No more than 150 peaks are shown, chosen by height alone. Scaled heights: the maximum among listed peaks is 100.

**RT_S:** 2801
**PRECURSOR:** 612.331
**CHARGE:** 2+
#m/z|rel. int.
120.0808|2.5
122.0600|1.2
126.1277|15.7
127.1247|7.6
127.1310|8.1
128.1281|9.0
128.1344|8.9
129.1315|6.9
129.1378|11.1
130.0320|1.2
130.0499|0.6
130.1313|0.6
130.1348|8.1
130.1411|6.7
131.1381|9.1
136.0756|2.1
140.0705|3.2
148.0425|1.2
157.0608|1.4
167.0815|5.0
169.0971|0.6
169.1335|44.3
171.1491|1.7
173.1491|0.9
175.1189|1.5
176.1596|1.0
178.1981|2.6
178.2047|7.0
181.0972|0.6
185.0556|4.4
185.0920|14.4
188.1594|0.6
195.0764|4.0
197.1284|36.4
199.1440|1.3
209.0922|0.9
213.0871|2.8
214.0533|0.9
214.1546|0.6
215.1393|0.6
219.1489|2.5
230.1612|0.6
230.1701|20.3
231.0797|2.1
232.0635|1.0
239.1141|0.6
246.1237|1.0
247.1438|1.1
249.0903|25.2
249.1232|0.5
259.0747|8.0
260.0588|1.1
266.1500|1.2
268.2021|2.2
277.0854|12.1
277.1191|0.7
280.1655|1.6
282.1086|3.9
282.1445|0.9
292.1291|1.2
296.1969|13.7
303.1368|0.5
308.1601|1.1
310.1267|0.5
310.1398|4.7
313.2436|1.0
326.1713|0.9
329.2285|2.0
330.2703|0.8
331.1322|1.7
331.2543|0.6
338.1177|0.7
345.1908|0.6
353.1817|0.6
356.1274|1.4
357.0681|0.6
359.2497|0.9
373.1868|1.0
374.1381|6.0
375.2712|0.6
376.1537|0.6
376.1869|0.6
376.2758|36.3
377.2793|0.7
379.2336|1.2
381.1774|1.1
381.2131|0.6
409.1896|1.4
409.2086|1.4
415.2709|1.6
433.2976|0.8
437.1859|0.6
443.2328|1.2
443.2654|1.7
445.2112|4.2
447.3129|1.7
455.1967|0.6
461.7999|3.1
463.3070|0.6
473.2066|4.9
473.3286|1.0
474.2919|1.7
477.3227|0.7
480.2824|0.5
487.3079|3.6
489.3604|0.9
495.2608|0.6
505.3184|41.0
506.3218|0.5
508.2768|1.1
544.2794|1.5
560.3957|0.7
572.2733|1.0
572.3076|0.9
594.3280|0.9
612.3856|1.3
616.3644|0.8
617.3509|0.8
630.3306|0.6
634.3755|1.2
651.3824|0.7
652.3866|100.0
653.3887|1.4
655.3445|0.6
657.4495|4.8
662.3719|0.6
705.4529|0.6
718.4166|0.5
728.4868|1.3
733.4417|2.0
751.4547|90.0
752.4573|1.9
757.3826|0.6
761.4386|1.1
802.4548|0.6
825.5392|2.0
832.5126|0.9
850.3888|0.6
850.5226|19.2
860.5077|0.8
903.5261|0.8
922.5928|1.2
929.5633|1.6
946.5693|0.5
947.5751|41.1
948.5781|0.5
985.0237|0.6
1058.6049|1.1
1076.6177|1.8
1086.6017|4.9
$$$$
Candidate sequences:
1. M(ox)EPVVFEK(tmt) (confident, 99%)
Theoretical neutral mass: 1222.6471 Da
Explained intensity: 83%
Species: Mus musculus
Measured neutral mass: 1222.647 Da
Identified fragments:
- y1, 376.2758
- y2, 505.3184
- y3, 652.3866
- y4, 751.4547
- y5, 850.5226
- y6, 947.5751
- y6++, 474.2919
- y7, 1076.6177
- b2, 277.0854
- b3, 374.1381
- b4, 473.2066
- b5, 572.2733
- y1-NH3, 359.2497
- y2-H2O, 487.3079
- y3-H2O, 634.3755
- y4-H2O, 733.4417
- y5-H2O, 832.5126
- y6-H2O, 929.5633
- y7-H2O, 1058.6049
- b2-CH4SO, 213.0871
- b2-H2O, 259.0747
- b3-CH4SO, 310.1398
- b3-H2O, 356.1274
- b4-CH4SO, 409.2086
- b4-H2O, 455.1967
- b5-CH4SO, 508.2768
- b6-CH4SO, 655.3445
- a2, 249.0903
- a4, 445.2112
- a5, 544.2794
- int(PV-CO), 169.1335
- int(VV-CO), 171.1491
- int(PV), 197.1284
- int(VV), 199.1440
- int(VF-CO), 219.1489
- int(VF), 247.1438
- int(FE-CO), 249.1232
- int(FE), 277.1191
- int(PVV), 296.1969
- int(EPV-H2O), 308.1601
- int(EPV), 326.1713
- int(VFE), 376.1869
- int(PVVF), 443.2654
- int(PVVFE), 572.3076
- imm(F), 120.0808
- intact tag, 230.1701
- reporter ion, 126.1277
- reporter ion, 127.1247
- reporter ion, 127.1310
- reporter ion, 128.1281
- reporter ion, 128.1344
- reporter ion, 129.1315
- reporter ion, 129.1378
- reporter ion, 130.1313
- reporter ion, 130.1348
- reporter ion, 130.1411
- reporter ion, 131.1381
- y1 isotope, 377.2793
- y2 isotope, 506.3218
- y3 isotope, 653.3887
- y4 isotope, 752.4573
- y6 isotope, 948.5781

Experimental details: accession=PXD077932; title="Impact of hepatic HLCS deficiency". The biological material was derived from Mus musculus. Recorded for this sample: run type: fraction series; material: liver; genotype: Hlcs floxed; time: 24 h fasted; tmt mix: eGFP-injected control and iCre-injected Hlcs liver knockout; fraction: 12. Protease used: trypsin. Run on Orbitrap Fusion Lumos, fragmented with HCD.